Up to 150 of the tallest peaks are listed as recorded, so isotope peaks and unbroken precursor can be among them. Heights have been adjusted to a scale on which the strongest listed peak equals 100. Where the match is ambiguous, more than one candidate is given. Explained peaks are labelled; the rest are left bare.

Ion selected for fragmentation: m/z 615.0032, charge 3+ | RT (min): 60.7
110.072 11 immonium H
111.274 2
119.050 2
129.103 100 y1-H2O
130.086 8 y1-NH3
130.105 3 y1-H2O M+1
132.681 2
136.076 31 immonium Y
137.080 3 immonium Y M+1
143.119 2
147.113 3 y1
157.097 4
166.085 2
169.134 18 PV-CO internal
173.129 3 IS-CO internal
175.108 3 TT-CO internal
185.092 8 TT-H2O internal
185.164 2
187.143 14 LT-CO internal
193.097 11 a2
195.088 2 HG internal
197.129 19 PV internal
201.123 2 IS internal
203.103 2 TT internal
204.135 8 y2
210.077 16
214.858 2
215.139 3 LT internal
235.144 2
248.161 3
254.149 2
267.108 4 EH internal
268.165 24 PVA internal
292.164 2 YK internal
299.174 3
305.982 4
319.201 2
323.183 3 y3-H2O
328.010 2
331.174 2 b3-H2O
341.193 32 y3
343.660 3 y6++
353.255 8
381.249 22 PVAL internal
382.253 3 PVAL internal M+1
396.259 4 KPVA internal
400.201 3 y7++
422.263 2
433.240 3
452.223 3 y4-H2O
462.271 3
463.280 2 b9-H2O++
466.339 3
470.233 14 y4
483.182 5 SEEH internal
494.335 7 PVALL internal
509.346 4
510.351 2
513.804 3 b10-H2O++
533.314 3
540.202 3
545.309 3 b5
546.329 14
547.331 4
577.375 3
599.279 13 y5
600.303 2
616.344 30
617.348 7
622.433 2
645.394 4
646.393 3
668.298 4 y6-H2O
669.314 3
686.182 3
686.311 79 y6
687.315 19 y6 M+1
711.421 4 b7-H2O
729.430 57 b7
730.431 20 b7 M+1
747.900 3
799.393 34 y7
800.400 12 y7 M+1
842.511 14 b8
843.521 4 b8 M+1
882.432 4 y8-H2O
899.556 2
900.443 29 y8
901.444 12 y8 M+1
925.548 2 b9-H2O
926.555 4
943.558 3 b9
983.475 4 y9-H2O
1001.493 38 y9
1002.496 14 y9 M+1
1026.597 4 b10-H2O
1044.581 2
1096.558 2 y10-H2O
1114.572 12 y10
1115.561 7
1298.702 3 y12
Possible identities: {"GYKPVALLTTISEEHGK": 0.99}
PTMs: none | Molecular formula: C83H135N21O26 | Calculated monoisotopic mass: 1841.9887 Da | Precursor error: -0.5 ppm | Backbone bonds with an ion: 11 of 16 | From protein: ATP-binding protein (CD630_14170, Q18BT6) | Position in protein: 33-49 | Species: Clostridioides difficile | Measured neutral mass: 1841.988 Da | Residues whose order the peaks leave open: G1-V5, A6-L7

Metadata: Sample species: Clostridioides difficile 630. Recorded for this sample: strain: 630; material: spores; extract: total spore proteins, urea 8 M. Protein cleavage by trypsin. The measurements used Q Exactive HF as the mass spectrometer and HCD for fragmentation.